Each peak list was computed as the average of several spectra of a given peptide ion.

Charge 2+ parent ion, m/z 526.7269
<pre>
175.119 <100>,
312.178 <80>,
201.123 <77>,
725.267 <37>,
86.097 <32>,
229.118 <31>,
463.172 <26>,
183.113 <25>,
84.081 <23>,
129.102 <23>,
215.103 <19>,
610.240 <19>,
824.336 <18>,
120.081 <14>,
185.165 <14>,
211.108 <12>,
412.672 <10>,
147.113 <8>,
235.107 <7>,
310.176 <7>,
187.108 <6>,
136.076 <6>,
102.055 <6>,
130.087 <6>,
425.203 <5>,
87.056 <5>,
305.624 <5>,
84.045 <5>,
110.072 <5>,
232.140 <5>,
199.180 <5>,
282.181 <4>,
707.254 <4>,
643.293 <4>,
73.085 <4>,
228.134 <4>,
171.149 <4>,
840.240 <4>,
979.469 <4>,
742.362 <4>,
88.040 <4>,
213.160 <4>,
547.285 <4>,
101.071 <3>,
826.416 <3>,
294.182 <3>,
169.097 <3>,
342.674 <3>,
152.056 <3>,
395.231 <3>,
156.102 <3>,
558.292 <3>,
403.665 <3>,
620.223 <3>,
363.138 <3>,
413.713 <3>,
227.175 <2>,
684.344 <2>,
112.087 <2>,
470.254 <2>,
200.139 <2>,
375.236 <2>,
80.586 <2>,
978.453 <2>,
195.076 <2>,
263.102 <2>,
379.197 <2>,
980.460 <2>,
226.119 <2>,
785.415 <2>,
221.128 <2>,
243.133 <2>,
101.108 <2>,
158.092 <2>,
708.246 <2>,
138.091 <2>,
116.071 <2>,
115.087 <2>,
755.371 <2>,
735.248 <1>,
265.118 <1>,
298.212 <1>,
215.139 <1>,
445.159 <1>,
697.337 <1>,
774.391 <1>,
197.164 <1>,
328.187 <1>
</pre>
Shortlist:
1. EVVDFC[Trioxidation]HR, probability 99%
Mods: trioxidation on C6
Matched intensity: 66%
Source protein: D-tagatose-1,6-bisphosphate aldolase subunit GatY (gatY, P0C8J6)
Residues: 119-126
Order not shown by the fragments: E1-V2
Identified fragments:
84.045	imm E-H2O
88.040	imm D
102.055	a1+
110.072	imm H
112.087	imm R-NH3
120.081	imm F
158.092	y1-NH3+
175.119	y1+
187.108	internal-VD-CO
201.123	a2+
211.108	b2-H2O+
215.103	internal-VD
229.118	b2+
235.107	internal-DF-CO
263.102	internal-DF
305.624	y4++
310.176	b3-H2O+
312.178	y2+
328.187	b3+
363.138	y5++
403.665	y6-H2O++
412.672	y6++
425.203	b4-H2O+
445.159	y3-H2O+
463.172	y3+
610.240	y4+
707.254	y5-H2O+
708.246	y5-NH3+
725.267	y5+
824.336	y6+

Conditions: This sample is of Escherichia coli origin. Fragmentation used: HCD.